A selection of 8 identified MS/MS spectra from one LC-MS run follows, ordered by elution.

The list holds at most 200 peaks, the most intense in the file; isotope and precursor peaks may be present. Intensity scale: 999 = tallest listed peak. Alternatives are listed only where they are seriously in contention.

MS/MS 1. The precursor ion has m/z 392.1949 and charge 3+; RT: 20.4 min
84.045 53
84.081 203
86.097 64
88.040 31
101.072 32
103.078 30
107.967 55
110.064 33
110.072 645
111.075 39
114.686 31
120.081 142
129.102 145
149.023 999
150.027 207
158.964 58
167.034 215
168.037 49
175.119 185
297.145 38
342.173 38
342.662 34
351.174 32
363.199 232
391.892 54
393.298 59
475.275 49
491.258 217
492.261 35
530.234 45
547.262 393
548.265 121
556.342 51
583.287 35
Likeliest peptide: RAGFDHQTSR
Confidence: 0.90
Other candidates: none close
Precursor error: -0.9 ppm
Explained intensity: 47%
Fragment annotation: 175.119 -> y1, 363.199 -> y3, 491.258 -> y4, 547.262 -> b5, 342.662 -> b6(2+), 530.234 -> b5-NH3, 84.045 -> imm(Q-NH3), 88.040 -> imm(D), 101.072 -> imm(Q), 110.072 -> imm(H), 120.081 -> imm(F), 111.075 -> imm(H)+i, 492.261 -> y4+i, 548.265 -> b5+i

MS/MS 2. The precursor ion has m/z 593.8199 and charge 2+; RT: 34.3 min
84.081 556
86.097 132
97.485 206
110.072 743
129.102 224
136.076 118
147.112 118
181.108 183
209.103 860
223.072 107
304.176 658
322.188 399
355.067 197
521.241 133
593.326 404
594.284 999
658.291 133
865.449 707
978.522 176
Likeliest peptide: HAIPHEGALNK
Confidence: 0.90
Other candidates: none close
Precursor error: -0.2 ppm
Explained intensity: 67%
Fragment annotation: 147.112 -> y1, 865.449 -> y8, 978.522 -> y9, 209.103 -> b2, 322.188 -> b3, 129.102 -> y1-H2O, 304.176 -> b3-H2O, 181.108 -> a2, 84.081 -> imm(K-NH3), 86.097 -> imm(L/I), 110.072 -> imm(H)

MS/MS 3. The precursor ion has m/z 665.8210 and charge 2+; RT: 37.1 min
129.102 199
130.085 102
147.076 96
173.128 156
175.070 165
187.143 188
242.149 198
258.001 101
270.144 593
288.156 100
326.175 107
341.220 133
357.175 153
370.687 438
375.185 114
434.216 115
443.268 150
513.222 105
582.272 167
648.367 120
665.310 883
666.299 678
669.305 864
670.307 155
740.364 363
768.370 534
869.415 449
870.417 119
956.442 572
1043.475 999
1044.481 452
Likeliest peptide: SSISSTVSSSSSSK
Confidence: 0.99
Other candidates: none close
Precursor error: +1.1 ppm
Explained intensity: 61%
Fragment annotation: 582.272 -> y6, 669.305 -> y7, 768.370 -> y8, 869.415 -> y9, 956.442 -> y10, 1043.475 -> y11, 175.070 -> b2, 288.156 -> b3, 375.185 -> b4, 129.102 -> y1-H2O, 130.085 -> y1-NH3, 270.144 -> b3-H2O, 357.175 -> b4-H2O, 147.076 -> a2, 670.307 -> y7+i, 870.417 -> y9+i, 1044.481 -> y11+i

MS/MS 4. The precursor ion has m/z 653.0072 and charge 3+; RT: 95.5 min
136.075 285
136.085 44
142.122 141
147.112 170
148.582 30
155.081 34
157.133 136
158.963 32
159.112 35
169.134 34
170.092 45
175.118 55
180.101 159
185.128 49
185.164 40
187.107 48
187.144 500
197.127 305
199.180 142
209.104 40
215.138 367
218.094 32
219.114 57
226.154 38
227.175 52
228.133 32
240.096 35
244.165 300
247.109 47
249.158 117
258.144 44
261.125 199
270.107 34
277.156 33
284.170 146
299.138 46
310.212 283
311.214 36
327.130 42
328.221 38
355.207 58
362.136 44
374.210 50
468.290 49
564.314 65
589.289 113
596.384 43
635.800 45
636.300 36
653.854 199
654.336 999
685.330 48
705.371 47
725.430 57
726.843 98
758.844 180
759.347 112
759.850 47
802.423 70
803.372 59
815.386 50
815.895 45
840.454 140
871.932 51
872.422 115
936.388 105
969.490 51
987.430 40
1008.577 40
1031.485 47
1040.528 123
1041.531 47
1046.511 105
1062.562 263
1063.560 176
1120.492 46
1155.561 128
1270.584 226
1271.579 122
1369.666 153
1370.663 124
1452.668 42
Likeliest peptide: ITLLM[Oxidation]VDDAEDEKLAHK
Confidence: 0.90
Other candidates: none close
Precursor error: +6.3 ppm
Explained intensity: 53%
Fragment annotation: 147.112 -> y1, 284.170 -> y2, 355.207 -> y3, 468.290 -> y4, 596.384 -> y5, 725.430 -> y6, 840.454 -> y7, 969.490 -> y8, 1040.528 -> y9, 1155.561 -> y10, 1270.584 -> y11, 635.800 -> y11(2+), 1369.666 -> y12, 685.330 -> y12(2+), 758.844 -> y13(2+), 815.386 -> y14(2+), 871.932 -> y15(2+), 215.138 -> b2, 328.221 -> b3, 726.843 -> y13-CH4SO(2+), 197.127 -> b2-H2O, 310.212 -> b3-H2O, 187.144 -> a2, 157.133 -> internal LA-CO, 185.128 -> internal LA, 199.180 -> internal LL-CO, 209.104 -> internal AH, 219.114 -> internal M[Oxidation]V-CO, 227.175 -> internal LL, 247.109 -> internal M[Oxidation]V, 258.144 -> internal EK, 261.125 -> internal LM[Oxidation], 362.136 -> internal M[Oxidation]VD, 374.210 -> internal LLM[Oxidation], 311.214 -> b3-H2O+i, 636.300 -> y11(2+)+i, 759.347 -> y13(2+)+i, 759.850 -> y13(2+)+2i, 815.895 -> y14(2+)+i, 1041.531 -> y9+i, 1271.579 -> y11+i, 1370.663 -> y12+i

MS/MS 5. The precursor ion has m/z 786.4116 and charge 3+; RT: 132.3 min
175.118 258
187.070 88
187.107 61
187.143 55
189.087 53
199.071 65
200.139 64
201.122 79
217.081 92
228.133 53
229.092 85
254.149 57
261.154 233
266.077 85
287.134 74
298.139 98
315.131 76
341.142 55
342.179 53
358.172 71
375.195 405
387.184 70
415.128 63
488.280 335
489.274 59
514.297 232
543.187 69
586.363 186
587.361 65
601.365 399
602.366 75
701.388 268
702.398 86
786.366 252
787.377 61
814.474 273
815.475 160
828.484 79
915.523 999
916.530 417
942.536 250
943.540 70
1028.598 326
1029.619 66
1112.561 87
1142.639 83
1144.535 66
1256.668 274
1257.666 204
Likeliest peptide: VSEAELSHYQASLNNLLINNK
Confidence: 0.99
Other candidates: none close
Precursor error: +4.5 ppm
Explained intensity: 31%
Fragment annotation: 261.154 -> y2, 375.195 -> y3, 488.280 -> y4, 601.365 -> y5, 828.484 -> y7, 942.536 -> y8, 1142.639 -> y10, 187.107 -> b2, 387.184 -> b4, 1144.535 -> b10, 358.172 -> y3-NH3, 298.139 -> b3-H2O, 287.134 -> internal QAS, 602.366 -> y5+i, 943.540 -> y8+i

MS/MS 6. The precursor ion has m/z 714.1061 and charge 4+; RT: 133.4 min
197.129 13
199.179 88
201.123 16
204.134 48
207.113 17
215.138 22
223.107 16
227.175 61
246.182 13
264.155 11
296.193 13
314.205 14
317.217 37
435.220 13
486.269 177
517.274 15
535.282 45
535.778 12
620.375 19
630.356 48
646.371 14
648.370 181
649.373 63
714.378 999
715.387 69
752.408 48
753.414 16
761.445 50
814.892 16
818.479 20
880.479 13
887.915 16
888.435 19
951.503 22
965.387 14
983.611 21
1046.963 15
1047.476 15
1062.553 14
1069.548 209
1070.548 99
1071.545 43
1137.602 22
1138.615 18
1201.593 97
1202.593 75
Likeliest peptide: KASFTLIGSSSFEEYHPPNDESLLGK
Confidence: 0.90
Other candidates: none close
Precursor error: +3.0 ppm
Explained intensity: 44%
Fragment annotation: 204.134 -> y2, 317.217 -> y3, 646.371 -> y6, 1069.548 -> y10, 887.915 -> y15(2+), 1046.963 -> y19(2+), 535.282 -> b5, 648.370 -> b6, 761.445 -> b7, 818.479 -> b8, 1201.593 -> y22-H2O(2+), 517.274 -> b5-H2O, 630.356 -> b6-H2O, 1062.553 -> b11-NH3, 620.375 -> a6, 197.129 -> internal TL-H2O, 199.179 -> internal LI-CO, 201.123 -> internal SL, 215.138 -> internal TL, 227.175 -> internal LI, 296.193 -> internal SLL-H2O, 314.205 -> internal SLL, 649.373 -> b6+i, 1070.548 -> y10+i, 1071.545 -> y10+2i

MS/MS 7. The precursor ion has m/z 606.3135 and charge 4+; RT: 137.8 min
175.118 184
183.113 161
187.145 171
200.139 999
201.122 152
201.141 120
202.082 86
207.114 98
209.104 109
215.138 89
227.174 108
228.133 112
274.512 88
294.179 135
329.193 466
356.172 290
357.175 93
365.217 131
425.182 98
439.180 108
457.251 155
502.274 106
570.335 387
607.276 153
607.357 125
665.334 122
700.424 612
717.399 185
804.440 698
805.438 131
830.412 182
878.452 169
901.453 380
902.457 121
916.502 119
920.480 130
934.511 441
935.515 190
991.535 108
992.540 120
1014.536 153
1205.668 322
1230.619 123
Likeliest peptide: NIFAHPDGDHITLLNVYHAFK
Confidence: 0.90
Other candidates: none close
Precursor error: +0.8 ppm
Explained intensity: 35%
Fragment annotation: 294.179 -> y2, 365.217 -> y3, 183.113 -> y3(2+), 502.274 -> y4, 665.334 -> y5, 878.452 -> y7, 991.535 -> y8, 1205.668 -> y10, 920.480 -> y16(2+), 228.133 -> b2, 200.139 -> a2, 356.172 -> internal FAH, 201.141 -> a2+i, 357.175 -> internal FAH+i, 992.540 -> y8+i

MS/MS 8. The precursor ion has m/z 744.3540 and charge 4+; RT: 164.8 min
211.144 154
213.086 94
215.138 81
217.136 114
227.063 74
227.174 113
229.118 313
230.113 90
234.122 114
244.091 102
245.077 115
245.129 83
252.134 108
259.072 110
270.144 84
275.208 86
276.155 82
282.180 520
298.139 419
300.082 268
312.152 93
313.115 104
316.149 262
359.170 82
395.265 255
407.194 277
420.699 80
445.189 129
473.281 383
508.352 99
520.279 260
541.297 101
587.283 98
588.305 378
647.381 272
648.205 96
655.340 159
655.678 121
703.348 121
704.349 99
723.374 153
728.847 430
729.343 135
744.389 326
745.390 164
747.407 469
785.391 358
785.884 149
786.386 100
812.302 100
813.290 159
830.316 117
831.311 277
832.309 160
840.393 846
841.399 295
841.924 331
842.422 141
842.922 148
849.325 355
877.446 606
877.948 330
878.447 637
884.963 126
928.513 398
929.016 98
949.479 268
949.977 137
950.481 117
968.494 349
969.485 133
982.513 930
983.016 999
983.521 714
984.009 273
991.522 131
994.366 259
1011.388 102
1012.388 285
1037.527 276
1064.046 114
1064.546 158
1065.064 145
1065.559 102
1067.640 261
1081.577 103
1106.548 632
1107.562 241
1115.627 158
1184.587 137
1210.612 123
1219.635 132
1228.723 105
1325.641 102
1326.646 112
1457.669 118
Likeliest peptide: DSDSNESLYPLALLMDELKHDDIANR
Confidence: 0.90
Other candidates: none close
Precursor error: -5.3 ppm
Explained intensity: 60%
Fragment annotation: 473.281 -> y4, 588.305 -> y5, 703.348 -> y6, 840.393 -> y7, 420.699 -> y7(2+), 968.494 -> y8, 1081.577 -> y9, 541.297 -> y9(2+), 1210.612 -> y10, 1325.641 -> y11, 728.847 -> y12(2+), 785.391 -> y13(2+), 841.924 -> y14(2+), 877.446 -> y15(2+), 982.513 -> y17(2+), 655.340 -> y17(3+), 1064.046 -> y18(2+), 747.407 -> y19(3+), 648.205 -> b6, 1011.388 -> b9, 1219.635 -> y21-H2O(2+), 300.082 -> b3-H2O, 830.316 -> b8-H2O, 831.311 -> b8-NH3, 994.366 -> b9-NH3, 211.144 -> internal PL, 217.136 -> internal LM-CO, 227.174 -> internal LL, 229.118 -> internal DI, 244.091 -> internal NE, 245.077 -> internal DE, 245.129 -> internal LM, 282.180 -> internal PLA, 395.265 -> internal PLAL, 655.678 -> y17(3+)+i, 704.349 -> y6+i, 729.343 -> y12(2+)+i, 832.309 -> b8-NH3+i, 841.399 -> y7+i, 842.422 -> y14(2+)+i, 842.922 -> y14(2+)+2i, 877.948 -> y15(2+)+i, 878.447 -> y15(2+)+2i, 983.016 -> y17(2+)+i, 983.521 -> y17(2+)+2i, 1064.546 -> y18(2+)+i, 1326.646 -> y11+i

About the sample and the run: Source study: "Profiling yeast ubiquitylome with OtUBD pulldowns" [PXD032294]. Source species: Saccharomyces cerevisiae. The sample: material: whole cell lysate, affinity pulldown eluate; medium: YPD; time: mid-exponential phase. Protease: trypsin. Spectra from Q Exactive.